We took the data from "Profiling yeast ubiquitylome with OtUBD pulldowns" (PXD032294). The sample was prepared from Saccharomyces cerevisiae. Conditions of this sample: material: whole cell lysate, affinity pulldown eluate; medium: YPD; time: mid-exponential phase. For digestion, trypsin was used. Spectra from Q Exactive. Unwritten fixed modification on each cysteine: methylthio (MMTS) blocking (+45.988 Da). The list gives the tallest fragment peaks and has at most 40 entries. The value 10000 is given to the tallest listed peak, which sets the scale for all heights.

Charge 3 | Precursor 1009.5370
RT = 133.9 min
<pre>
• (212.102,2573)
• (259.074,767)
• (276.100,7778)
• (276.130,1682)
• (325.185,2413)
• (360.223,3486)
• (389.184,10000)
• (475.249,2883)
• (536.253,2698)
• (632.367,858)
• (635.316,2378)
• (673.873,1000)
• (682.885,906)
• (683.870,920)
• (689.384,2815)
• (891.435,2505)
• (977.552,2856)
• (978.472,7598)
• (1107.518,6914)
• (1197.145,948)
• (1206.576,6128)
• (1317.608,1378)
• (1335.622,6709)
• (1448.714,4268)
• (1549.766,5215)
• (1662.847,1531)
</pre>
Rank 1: M[Oxidation]QIFVKTLTGKTITLEVESSDTIDNVK
Probability correct: 99%
Elemental formula: C132H224N32O46S; Calculated monoisotopic mass: 3025.5893 Da; Share of listed intensity explained: 96%; Bonds covered: 17 of 26; Neutral mass: 3025.589 Da; Residues the ladder does not order: M1-Q2, K6-L8, T9-K11, S20-D21, T22-I23, N25-K27
Ions assigned: 389.18: b3 | 276.10: b2 | 978.47: y9 | 1107.52: y10 | 1335.62: y12 | 1206.58: y11 | 1549.77: y14 | 1448.71: y13 | 360.22: y3 | 475.25: y4 | 977.55: b8 | 689.38: y6 | 536.25: b4 | 212.10: b2-CH4SO | 891.44: y8 | 325.19: b3-CH4SO | 635.32: b5 | 1662.85: y15 | 1317.61: y12-H2O | 673.87: b12-H2O 2+ | 682.89: b12 2+ | 632.37: b11 2+ | 259.07: b2-NH3